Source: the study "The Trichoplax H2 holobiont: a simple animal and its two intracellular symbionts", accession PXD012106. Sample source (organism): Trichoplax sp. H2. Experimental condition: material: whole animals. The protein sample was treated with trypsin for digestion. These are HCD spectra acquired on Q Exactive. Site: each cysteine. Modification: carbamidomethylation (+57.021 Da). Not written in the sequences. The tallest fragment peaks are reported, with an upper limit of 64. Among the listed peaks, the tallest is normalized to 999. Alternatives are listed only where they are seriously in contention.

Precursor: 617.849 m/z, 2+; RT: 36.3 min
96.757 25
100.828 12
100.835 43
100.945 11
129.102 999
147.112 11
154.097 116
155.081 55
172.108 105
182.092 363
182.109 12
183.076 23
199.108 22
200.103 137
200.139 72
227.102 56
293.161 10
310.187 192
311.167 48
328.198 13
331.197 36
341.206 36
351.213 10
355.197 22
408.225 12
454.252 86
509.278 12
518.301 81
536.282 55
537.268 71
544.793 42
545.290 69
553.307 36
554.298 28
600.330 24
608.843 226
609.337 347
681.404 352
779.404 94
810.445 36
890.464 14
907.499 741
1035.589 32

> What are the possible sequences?
QAKPEPPRPSK
Match confidence: high, 99%
Competing matches: -

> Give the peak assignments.
147.112 [y1]; 331.197 [y3]; 681.404 [y6]; 341.206 [y6 2+]; 810.445 [y7]; 907.499 [y8]; 454.252 [y8 2+]; 1035.589 [y9]; 518.301 [y9 2+]; 200.103 [b2]; 328.198 [b3]; 554.298 [b5]; 544.793 [b10 2+]; 129.102 [y1-H2O]; 890.464 [y8-NH3]; 182.092 [b2-H2O]; 183.076 [b2-NH3]; 310.187 [b3-H2O]; 408.225 [b4-NH3]; 536.282 [b5-H2O]; 537.268 [b5-NH3]; 172.108 [a2]; 608.843 [precursor-H2O 2+]; 609.337 [precursor-NH3 2+]; 199.108 [PE-CO internal]; 200.139 [AK internal]; 227.102 [PE internal]; 351.213 [PPR internal]; 355.197 [KPE internal]

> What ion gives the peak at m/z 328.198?
The signal at m/z 328.198 corresponds to b3, namely the first 3 residues (QAK), charge 1+.

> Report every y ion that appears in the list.
y1, y3, y6, y7, y8 and y9.

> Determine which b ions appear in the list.
b2, b3, b5 and b10.

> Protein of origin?
Plectin/eS10 N-terminal domain-containing protein (TRIADDRAFT_36386, B3S5Q3, Trichoplax adhaerens), residues 95 to 105.